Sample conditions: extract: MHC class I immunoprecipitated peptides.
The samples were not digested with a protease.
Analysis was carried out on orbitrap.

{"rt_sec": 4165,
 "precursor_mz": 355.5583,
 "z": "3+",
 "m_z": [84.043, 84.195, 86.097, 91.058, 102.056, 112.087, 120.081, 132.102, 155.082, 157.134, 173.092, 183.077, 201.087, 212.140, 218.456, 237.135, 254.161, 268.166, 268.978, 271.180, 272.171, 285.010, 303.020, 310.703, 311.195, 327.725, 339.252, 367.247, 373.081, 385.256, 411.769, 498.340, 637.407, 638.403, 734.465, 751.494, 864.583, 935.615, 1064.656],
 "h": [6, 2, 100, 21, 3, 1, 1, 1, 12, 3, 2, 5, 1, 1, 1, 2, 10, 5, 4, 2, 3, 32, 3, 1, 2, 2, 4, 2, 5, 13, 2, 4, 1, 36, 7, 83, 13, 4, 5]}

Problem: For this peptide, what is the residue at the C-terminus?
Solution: Residue: leucine or isoleucine (L/I).

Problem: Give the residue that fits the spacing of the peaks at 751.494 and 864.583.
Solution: Between the peaks lies a gap of 113.089, matching leucine or isoleucine (L/I), for which the residue mass is 113.084.

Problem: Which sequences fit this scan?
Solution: EAIPRIPRL
Confidence in the match: 0.99

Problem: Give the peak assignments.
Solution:
132.102 y1
385.256 y3
498.340 y4
327.725 y5^2
751.494 y6
864.583 y7
935.615 y8
201.087 b2
271.180 y2-NH3
367.247 y3-H2O
734.465 y6-NH3
183.077 b2-H2O
102.056 a1
173.092 a2
1064.656 prec
254.161 int PR
84.043 Imm-E-H2O
86.097 Imm-L/I
112.087 Imm-R-NH3